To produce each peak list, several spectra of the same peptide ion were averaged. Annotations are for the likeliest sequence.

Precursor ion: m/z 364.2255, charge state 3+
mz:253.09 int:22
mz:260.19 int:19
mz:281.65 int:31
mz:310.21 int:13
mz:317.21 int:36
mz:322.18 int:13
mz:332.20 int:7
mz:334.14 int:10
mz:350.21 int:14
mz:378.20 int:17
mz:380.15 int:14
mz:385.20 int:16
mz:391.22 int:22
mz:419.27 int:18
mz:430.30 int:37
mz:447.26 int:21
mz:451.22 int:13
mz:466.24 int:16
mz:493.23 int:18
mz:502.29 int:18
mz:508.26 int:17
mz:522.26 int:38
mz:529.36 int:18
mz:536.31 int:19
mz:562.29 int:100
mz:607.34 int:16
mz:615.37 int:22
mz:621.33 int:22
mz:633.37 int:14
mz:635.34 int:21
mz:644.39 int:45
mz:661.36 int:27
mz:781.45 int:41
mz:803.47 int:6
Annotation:
y2	260.19
y3	317.21
y4	430.30
y5	529.36
y6	644.39
y7	781.45
y7 2+	391.22
b3	310.21
b4	447.26
b5	562.29
b5 2+	281.65
b6	661.36
a4	419.27
a6	633.37
int(HD)	253.09
int(LVH)	350.21
int(DVLG)	385.20
int(VHDV)	451.22
Suggested sequence: PLVHDVLGLK
Estimated confidence: 0.99
Alternative assignments: none found
Modified residues: none; Molecular formula: C51H87N13O13; Share of listed intensity explained: 65%; Bonds covered: 6 of 9

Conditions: The sample comes from Zea mays. Fragmented by CID.